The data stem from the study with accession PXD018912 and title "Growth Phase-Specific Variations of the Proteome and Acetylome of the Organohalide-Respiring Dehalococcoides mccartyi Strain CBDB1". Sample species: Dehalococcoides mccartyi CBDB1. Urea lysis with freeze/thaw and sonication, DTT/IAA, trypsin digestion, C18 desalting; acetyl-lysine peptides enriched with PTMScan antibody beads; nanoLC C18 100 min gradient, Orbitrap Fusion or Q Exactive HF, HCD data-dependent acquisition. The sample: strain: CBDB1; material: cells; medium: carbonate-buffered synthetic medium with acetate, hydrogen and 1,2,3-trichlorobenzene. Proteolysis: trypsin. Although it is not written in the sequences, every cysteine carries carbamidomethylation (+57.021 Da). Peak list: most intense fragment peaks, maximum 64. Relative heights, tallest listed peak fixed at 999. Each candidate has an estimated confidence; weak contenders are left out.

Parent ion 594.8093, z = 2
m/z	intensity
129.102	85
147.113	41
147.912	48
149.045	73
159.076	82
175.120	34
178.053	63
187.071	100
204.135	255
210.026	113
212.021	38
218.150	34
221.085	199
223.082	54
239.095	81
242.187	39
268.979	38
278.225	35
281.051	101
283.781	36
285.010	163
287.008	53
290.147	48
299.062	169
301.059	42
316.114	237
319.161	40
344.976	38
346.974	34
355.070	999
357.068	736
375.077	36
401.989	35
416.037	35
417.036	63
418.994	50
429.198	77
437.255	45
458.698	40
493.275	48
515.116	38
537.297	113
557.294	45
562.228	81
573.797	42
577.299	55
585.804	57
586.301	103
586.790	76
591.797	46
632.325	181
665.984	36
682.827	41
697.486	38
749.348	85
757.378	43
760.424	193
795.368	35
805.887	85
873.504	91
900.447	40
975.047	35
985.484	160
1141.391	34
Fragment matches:
204.135,y2
316.114,b3
760.424,y7
632.325,y6
985.484,b9
537.297,y10^2+
586.301,prec-NH3^2+
187.071,b2
873.504,y8
129.102,y1-H2O
159.076,a2
429.198,b4
585.804,prec-H2O^2+
437.255,y8^2+
557.294,b5
757.378,b7
147.113,y1
319.161,y3
Call: DAELKAELDGK (confidence 99%)
Modified residues: none | Precursor error: +0.6 ppm | Matched intensity: 31% | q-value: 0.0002 | From protein: Large ribosomal subunit protein uL18 (rplR, Q3ZZQ8) | Species: Dehalococcoides mccartyi | Measured neutral mass: 1187.604 Da